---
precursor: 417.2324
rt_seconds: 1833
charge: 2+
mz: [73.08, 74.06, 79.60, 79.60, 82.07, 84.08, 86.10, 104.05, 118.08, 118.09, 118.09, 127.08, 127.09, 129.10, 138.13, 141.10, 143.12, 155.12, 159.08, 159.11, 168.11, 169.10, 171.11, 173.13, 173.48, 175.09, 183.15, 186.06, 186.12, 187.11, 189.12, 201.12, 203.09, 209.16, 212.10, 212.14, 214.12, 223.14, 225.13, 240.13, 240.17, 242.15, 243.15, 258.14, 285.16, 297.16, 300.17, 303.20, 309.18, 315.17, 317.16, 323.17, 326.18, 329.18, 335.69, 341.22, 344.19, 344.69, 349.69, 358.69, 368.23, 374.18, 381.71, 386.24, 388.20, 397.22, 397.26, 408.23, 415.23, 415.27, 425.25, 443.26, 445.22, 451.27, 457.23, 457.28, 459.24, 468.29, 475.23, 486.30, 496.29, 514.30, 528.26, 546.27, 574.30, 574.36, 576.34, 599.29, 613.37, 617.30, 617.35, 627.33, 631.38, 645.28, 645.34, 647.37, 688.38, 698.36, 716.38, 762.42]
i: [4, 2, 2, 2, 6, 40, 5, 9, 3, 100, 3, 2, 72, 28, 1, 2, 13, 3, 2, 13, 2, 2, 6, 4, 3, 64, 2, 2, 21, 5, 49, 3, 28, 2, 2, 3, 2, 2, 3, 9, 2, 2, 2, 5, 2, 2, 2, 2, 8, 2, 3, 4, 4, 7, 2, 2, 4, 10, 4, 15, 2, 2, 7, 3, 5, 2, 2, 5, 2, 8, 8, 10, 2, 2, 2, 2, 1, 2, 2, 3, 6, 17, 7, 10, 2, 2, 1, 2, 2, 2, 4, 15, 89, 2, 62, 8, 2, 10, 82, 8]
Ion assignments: 118.09 [y_1 +V]; 189.12 [y_2 +A]; 574.36 [y_6]; 631.38 [y_7 +G]; 762.42 [y_8 +M]; 381.71 [y_8++]; 203.09 [b_2 +AM]; 388.20 [b_4 +GK]; 445.22 [b_5 +G]; 546.27 [b_6 +T]; 645.34 [b_7 +V]; 323.17 [b_7++]; 716.38 [b_8 +A]; 358.69 [b_8++]; 171.11 [y_2-H2O]; 613.37 [y_7-H2O]; 528.26 [b_6-H2O]; 627.33 [b_7-H2O]; 698.36 [b_8-H2O]; 349.69 [b_8-H2O++]; 175.09 [a_2]; 617.35 [a_7]; 688.38 [a_8]; 408.23 [prec-H2O++]; 159.08 [GT internal]; 173.13 [TV-CO internal]; 186.12 [GK internal]; 201.12 [TV internal]; 240.13 [GTV-H2O internal]; 243.15 [GKG internal]; 258.14 [GTV internal]; 317.16 [MGK internal]; 329.18 [GTVA internal]; 344.19 [GKGT internal]; 374.18 [MGKG internal]; 386.24 [KGTV internal]; 74.06 [imm T]; 84.08 [imm K-NH3]; 104.05 [imm M]
Top candidate: AMGKGTVAV
Probability correct: 0.99
Modifications: none; Formula: C35H64N10O11S; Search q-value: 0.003; From protein: Protein NEDD1 (NEDD1, Q8NHV4); Residues: 360-368; Measured neutral mass: 832.450 Da; Stretches of unproven order: none

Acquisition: The specimen is from Homo sapiens. The sample: run type: fraction series; strain: SK-N-MC expressing HLA-A*02:01; material: cells; health: Ewing sarcoma; treatment: interferon gamma; dose: 100 IU/mL; time: 24 h; extract: HLA class I peptides (bb7.2 immunoprecipitation); fraction: 1. Protease: none. The peptide ions were fragmented by HCD; the mass spectrometer was Orbitrap Fusion.